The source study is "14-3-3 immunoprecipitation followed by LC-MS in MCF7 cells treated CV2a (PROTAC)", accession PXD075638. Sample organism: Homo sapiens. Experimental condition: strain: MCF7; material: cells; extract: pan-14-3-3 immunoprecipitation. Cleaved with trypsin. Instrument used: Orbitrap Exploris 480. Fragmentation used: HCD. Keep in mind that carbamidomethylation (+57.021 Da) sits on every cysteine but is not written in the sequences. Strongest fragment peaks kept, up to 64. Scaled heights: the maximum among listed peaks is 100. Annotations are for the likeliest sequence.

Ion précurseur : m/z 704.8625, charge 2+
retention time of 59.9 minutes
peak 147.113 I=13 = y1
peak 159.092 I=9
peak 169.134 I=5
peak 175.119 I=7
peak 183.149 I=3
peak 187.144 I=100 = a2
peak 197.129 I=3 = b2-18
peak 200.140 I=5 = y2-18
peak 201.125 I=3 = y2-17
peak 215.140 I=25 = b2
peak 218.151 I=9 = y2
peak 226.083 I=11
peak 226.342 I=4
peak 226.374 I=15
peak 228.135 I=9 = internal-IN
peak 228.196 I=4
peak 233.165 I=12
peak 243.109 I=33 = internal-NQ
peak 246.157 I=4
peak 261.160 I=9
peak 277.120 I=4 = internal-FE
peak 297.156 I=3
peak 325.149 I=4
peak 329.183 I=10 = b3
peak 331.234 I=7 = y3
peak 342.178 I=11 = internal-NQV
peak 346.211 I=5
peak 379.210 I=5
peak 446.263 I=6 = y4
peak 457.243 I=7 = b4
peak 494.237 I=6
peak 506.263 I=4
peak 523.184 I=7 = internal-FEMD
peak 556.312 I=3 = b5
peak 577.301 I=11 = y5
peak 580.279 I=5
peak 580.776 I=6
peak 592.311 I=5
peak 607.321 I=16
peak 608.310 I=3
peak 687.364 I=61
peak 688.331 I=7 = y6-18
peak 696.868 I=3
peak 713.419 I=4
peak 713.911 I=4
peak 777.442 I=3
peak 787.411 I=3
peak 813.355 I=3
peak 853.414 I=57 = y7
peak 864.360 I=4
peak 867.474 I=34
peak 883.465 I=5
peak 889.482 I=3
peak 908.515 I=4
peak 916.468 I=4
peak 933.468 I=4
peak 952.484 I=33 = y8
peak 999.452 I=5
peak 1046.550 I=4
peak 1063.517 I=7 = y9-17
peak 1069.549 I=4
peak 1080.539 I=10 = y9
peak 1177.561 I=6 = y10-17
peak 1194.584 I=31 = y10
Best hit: TINQVFEMDIAK [0.99]
Modifications: none
Chemical formula: C62H101N15O20S
Calculated mass: 1407.7068 Da
Mass error: +2.6 ppm
Share of listed intensity explained: 59%
Backbone bonds with an ion: 9 of 11
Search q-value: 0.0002
From protein: TBC1 domain family member 1 (TBC1D1, Q86TI0)
Protein positions: 1041-1052
Taxon: Homo sapiens